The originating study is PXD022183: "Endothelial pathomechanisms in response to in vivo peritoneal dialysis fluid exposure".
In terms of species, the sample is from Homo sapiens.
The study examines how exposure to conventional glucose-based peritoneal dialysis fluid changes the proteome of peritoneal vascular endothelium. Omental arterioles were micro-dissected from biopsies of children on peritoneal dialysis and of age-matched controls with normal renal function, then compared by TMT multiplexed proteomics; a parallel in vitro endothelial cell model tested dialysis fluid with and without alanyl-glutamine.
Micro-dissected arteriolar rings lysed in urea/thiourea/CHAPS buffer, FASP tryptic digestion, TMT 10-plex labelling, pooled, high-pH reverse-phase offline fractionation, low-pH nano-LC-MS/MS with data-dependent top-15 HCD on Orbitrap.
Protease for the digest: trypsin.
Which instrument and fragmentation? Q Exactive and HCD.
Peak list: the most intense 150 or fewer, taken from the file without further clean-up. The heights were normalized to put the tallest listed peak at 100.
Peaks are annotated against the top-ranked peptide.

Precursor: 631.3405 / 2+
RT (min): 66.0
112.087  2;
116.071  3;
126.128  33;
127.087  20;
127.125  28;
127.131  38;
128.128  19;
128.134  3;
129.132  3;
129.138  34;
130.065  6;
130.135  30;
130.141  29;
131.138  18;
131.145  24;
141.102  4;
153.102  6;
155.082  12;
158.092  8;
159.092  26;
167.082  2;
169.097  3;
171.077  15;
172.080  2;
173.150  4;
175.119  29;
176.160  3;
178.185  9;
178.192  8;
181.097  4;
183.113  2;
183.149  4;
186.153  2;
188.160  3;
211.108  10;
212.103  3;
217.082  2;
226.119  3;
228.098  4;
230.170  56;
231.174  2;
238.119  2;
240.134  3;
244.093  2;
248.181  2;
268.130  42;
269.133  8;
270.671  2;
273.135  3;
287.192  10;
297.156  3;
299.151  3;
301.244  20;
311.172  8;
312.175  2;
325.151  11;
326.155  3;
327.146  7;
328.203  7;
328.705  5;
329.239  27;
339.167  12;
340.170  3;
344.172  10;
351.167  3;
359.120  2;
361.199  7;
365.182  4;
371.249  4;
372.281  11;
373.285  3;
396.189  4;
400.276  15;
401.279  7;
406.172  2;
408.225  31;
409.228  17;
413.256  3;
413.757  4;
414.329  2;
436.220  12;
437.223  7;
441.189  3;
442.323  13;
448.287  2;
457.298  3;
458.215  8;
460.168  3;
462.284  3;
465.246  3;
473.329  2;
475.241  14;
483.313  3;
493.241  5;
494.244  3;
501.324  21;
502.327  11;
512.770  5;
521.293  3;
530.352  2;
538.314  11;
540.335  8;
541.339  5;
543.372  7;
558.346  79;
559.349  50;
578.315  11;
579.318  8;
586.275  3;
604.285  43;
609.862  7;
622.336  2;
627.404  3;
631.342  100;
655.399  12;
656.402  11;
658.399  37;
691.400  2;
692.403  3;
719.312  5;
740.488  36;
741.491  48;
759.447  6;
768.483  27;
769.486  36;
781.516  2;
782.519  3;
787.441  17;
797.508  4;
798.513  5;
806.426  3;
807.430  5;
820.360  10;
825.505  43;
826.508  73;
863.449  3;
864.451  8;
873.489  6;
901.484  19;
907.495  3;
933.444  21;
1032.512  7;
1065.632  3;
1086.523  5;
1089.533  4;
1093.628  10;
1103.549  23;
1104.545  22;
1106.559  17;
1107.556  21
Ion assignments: 175.119 (y1 +R), 361.199 (y2 +W), 475.241 (y3 +N), 604.285 (y4 +E), 719.312 (y5 +D), 820.360 (y6 +T), 933.444 (y7 +I), 329.239 (b1 +[TMT6plex]-V), 442.323 (b2 +I), 543.372 (b3 +T), 658.399 (b4 +D), 787.441 (b5 +E), 901.484 (b6 +N), 158.092 (y1-NH3), 344.172 (y2-NH3), 458.215 (y3-NH3), 586.275 (y4-H2O), 301.244 (a1), 414.329 (a2), 759.447 (a5), 873.489 (a6), 622.336 (prec-H2O++), 631.342 (prec++), 359.120 (int. DEN), 460.168 (int. TDEN), 112.087 (immonium R-NH3), 159.092 (immonium W), 230.170 (whole tag), 126.128 (tag reporter), 127.125 (tag reporter), 127.131 (tag reporter), 128.128 (tag reporter), 128.134 (tag reporter), 129.132 (tag reporter), 129.138 (tag reporter), 130.135 (tag reporter), 130.141 (tag reporter), 131.138 (tag reporter), 131.145 (tag reporter), 231.174 (whole tag isotope)
Rank 1: [TMT6plex]-VITDENWR (confident, 99%)
PTMs: a TMT 6/10/11-plex tag on the N-terminus; Formula: C53[13C]4H89N14[15N]O17; Calculated mass: 1260.6665 Da; Precursor mass error: -0.1 ppm; Explained intensity: 41%; Cleavages seen: 7 of 7; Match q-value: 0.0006; Species: Homo sapiens; Order not shown by the fragments: none